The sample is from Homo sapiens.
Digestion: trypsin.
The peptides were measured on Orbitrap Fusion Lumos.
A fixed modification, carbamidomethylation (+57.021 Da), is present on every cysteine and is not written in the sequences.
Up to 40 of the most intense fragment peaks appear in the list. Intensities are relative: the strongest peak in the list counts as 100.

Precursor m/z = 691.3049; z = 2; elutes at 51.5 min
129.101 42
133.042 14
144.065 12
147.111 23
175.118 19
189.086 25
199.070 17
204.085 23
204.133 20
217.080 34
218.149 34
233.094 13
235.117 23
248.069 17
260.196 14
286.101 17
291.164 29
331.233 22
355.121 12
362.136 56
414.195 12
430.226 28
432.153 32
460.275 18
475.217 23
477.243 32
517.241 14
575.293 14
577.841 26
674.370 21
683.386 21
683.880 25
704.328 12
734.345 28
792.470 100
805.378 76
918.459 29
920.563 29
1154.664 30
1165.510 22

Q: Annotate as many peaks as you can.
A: y1 (147.111); y2 (204.133); y3 (291.164); y4 (477.243); y6 (734.345); y7 (805.378); y8 (918.459); y10 (1165.510); b2 (217.080); y1-18 (129.101); b2-18 (199.070); b3-18 (286.101); a2 (189.086); Imm-C(cam) (133.042)

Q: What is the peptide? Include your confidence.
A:
1. DTSCLAEQWSGK (0.99)

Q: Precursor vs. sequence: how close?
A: theoretical_mz=691.3063; error=-2.0 ppm.

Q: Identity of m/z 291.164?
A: Identity of m/z 291.164: y3 - the last 3 residues (SGK), charge 1+.

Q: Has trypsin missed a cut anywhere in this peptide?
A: None.

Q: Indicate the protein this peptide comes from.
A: Protein canopy homolog 3 (CNPY3, Q9BT09), residues 203 to 214.